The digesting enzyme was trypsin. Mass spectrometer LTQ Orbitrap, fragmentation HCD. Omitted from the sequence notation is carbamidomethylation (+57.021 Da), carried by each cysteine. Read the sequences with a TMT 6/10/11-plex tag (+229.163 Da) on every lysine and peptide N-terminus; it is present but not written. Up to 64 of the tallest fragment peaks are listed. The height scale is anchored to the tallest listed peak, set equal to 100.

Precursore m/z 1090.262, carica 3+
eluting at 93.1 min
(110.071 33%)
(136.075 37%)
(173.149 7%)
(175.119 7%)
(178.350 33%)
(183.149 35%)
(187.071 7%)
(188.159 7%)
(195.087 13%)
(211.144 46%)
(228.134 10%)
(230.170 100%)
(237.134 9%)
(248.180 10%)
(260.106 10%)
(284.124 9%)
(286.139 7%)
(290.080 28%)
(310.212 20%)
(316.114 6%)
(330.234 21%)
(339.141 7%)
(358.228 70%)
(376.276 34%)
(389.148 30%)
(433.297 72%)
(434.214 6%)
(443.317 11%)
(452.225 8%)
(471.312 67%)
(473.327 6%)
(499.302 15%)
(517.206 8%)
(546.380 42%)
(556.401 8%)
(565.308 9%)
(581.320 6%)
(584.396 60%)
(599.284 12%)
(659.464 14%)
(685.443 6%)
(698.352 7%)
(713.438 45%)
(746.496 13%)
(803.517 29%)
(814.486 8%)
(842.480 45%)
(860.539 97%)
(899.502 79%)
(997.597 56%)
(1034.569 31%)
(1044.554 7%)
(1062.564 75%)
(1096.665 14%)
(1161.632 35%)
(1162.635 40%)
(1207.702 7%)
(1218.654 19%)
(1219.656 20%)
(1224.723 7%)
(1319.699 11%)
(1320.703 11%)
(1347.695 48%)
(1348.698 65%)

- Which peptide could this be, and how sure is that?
  QLIEEGYVGEPLVCEVQVHGGSLLGK
Est. probability: 0.99

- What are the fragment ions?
  y1 +K	376.28
y2 +G	433.30
y3 +L	546.38
y4 +L	659.46
y4^2	330.23
y5 +S	746.50
y6 +G	803.52
y7 +G	860.54
y8 +H	997.60
y8^2	499.30
y9 +V	1096.67
y10 +Q	1224.72
b1 +Q	358.23
b2 +L	471.31
b3 +I	584.40
b4 +E	713.44
b5 +E	842.48
b6 +G	899.50
b7 +Y	1062.56
b8 +V	1161.63
b9 +G	1218.65
b10 +E	1347.70
y10-NH3	1207.70
b7-H2O	1044.55
a2	443.32
a3	556.40
a4	685.44
a5	814.49
a7	1034.57
a10	1319.70
int PL-CO	183.15
int EG	187.07
int HG	195.09
int PL	211.14
int VQ	228.13
int VH	237.13
int VC	260.11
int GEP	284.12
int VGE	286.14
int CE	290.08
int PLV	310.21
int EEG	316.11
int HGGS	339.14
int VCE	389.15
int CEVQ	517.21
int PLVCE	599.28
int PLVCEV	698.35
H immonium	110.07
Y immonium	136.08
whole tag	230.17
b8+i	1162.64
b9+i	1219.66
a10+i	1320.70
b10+i	1348.70

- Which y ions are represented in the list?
  y1, y2, y3, y4, y5, y6, y7, y8, y9 and y10.

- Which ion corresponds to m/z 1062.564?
  For m/z 1062.564, the assignment is b7: the first 7 residues (QLIEEGY), charge 1+.

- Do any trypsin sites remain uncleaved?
  No, none.